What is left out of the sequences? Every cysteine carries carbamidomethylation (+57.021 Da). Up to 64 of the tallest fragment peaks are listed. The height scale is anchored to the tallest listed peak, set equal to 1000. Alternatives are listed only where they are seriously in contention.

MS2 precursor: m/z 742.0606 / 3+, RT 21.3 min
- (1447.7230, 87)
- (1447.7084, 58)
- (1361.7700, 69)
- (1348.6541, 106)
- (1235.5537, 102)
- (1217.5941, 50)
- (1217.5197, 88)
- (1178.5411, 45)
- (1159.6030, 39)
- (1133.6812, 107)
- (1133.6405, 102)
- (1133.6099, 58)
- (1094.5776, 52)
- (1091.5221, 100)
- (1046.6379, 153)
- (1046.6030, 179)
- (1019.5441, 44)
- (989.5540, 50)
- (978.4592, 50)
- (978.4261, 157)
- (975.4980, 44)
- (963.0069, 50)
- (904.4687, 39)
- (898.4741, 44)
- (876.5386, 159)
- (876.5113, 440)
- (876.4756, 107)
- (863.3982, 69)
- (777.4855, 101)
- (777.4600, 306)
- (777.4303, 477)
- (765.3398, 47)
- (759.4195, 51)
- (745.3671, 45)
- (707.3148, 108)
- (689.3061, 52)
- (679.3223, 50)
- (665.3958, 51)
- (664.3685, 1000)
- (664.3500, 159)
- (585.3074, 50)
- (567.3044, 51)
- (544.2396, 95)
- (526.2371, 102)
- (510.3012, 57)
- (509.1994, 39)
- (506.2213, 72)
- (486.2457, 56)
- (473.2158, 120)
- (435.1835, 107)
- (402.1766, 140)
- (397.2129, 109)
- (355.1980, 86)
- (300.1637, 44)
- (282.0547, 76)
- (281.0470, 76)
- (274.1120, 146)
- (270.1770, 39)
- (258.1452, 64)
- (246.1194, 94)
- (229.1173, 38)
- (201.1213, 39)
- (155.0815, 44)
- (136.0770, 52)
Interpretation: SWQAAYGVDLSGLVLPGLSYK, firm
Calculated mass: 2223.1576 Da
Error: +1.1 ppm
Matched intensity: 60%
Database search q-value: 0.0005
Observed mass: 2223.160 Da
Residues whose order the peaks leave open: S1-Q3, A5-Y6, G7-V8, S19-K21
Peak labels:
m/z 397.2129: y3
m/z 510.3012: y4
m/z 567.3044: y5
m/z 664.3685: y6
m/z 777.4600: y7
m/z 876.5113: y8
m/z 1046.6379: y10
m/z 1133.6405: y11
m/z 1361.7700: y13
m/z 759.4195: y15 2+
m/z 876.4756: y17 2+
m/z 402.1766: b3
m/z 473.2158: b4
m/z 707.3148: b6
m/z 863.3982: b8
m/z 978.4261: b9
m/z 1091.5221: b10
m/z 1178.5411: b11
m/z 1235.5537: b12
m/z 1348.6541: b13
m/z 1447.7230: b14
m/z 526.2371: b5-H2O
m/z 689.3061: b6-H2O
m/z 246.1194: a2
m/z 679.3223: a6
m/z 155.0815: int(PG)
m/z 201.1213: int(LS)
m/z 229.1173: int(DL)
m/z 258.1452: int(LSG)
m/z 355.1980: int(PGLS)
m/z 136.0770: imm. Y

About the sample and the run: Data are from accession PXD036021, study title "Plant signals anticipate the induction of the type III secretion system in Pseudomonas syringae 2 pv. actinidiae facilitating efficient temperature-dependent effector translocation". Biological source: Pseudomonas syringae. Culture supernatants concentrated (3 kDa), acetone precipitated, solubilized in urea/thiourea/CHAPS, trypsin digested; micro-LC C18, TripleTOF 5600+, DDA and DIA (SWATH) label-free. Sample conditions: material: culture supernatant (secretome); medium: hrp-inducing minimal medium (HIM). The proteins underwent trypsin digestion. Instrument = TripleTOF 5600.